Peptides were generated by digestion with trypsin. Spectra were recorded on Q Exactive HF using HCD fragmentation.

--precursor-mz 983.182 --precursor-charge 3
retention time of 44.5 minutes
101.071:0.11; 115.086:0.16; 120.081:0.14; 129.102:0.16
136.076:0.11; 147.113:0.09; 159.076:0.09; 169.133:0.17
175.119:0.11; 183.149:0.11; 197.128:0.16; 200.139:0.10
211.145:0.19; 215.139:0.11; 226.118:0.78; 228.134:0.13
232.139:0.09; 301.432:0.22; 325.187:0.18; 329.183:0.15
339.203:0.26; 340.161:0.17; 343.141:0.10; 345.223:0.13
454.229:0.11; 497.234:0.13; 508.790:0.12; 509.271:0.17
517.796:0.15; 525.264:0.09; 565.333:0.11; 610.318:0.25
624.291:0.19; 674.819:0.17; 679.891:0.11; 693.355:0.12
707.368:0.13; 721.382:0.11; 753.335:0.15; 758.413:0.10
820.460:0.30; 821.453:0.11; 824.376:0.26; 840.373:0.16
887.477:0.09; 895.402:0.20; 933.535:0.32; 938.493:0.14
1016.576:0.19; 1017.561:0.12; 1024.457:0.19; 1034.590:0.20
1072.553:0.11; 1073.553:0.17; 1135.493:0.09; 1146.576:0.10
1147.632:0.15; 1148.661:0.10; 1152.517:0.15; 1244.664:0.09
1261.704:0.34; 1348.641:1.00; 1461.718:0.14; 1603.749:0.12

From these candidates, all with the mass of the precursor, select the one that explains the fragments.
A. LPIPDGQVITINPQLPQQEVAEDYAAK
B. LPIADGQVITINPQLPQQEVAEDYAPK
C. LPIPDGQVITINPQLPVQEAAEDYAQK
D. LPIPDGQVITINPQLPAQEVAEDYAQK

Choice C (LPIPDGQVITINPQLPVQEAAEDYAQK). Per candidate, the matched b and y ions number 10 for A, 2 for B, 17 for C and 14 for D.

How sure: 0.99
Labelled peaks: {"101.071": "imm. Q", "129.102": "y1-H2O", "136.076": "imm. Y", "147.113": "y1", "169.133": "int. PV-CO", "183.149": "a2", "197.128": "int. PV", "200.139": "int. QV-CO", "211.145": "b2", "215.139": "int. IT", "226.118": "int. PQ", "228.134": "int. QV", "325.187": "int. INP", "329.183": "y3-NH3", "339.203": "int. PQL", "340.161": "int. NPQ", "454.229": "int. PVQE", "497.234": "int. PDGQV", "509.271": "y4", "525.264": "int. PVQEA", "610.318": "int. PDGQVI", "624.291": "y5", "674.819": "y12²⁺", "721.382": "b7", "753.335": "y6", "820.460": "b8", "824.376": "y7", "895.402": "y8", "933.535": "b9", "1016.576": "b10-H2O", "1017.561": "b10-NH3", "1024.457": "y9", "1034.590": "b10", "1135.493": "y10-NH3", "1152.517": "y10", "1244.664": "b12-NH3", "1261.704": "b12", "1348.641": "y12", "1461.718": "y13"}